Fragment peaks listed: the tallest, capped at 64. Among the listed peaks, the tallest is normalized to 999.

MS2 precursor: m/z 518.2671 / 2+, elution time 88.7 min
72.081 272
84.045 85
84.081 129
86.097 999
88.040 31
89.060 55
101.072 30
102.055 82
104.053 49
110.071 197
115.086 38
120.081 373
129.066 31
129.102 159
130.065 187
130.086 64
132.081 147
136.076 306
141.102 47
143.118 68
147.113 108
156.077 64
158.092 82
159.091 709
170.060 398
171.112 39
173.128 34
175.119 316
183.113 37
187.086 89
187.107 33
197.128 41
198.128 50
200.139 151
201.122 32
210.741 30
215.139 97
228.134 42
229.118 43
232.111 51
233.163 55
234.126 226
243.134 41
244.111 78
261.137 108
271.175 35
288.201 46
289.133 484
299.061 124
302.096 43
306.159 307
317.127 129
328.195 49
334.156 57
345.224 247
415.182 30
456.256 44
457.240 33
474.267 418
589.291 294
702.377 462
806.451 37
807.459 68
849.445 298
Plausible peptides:
* WFLDEGLR, 0.99
Modifications: none; Molecular formula: C49H70N12O13; Monoisotopic mass: 1034.5185 Da; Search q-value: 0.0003; Neutral mass: 1034.520 Da; Residues whose order the peaks leave open: none
Peak labels: immonium E-H2O 84.045, immonium L/I 86.097, immonium D 88.040, immonium E 102.055, immonium F 120.081, internal GL-CO 143.118, y1-NH3+ 158.092, immonium W 159.091, internal GL 171.112, y1+ 175.119, internal LD-CO 201.122, internal LD 229.118, y2-NH3+ 271.175, y2+ 288.201, internal DEG 302.096, a2+ 306.159, y3-NH3+ 328.195, b2+ 334.156, y3+ 345.224, internal LDEG 415.182, y4-H2O+ 456.256, y4-NH3+ 457.240, y4+ 474.267, y5+ 589.291, y6+ 702.377, y7+ 849.445

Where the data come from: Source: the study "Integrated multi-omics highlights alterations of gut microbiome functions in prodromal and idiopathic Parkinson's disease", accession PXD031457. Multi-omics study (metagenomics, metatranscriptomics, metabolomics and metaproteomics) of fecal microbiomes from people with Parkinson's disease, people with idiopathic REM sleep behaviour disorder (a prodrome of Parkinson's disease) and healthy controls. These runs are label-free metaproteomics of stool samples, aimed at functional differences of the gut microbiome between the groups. Experimental condition: organism: human gut metagenome; material: feces. The proteins had been digested by trypsin. Note that the instrument was Q Exactive HF.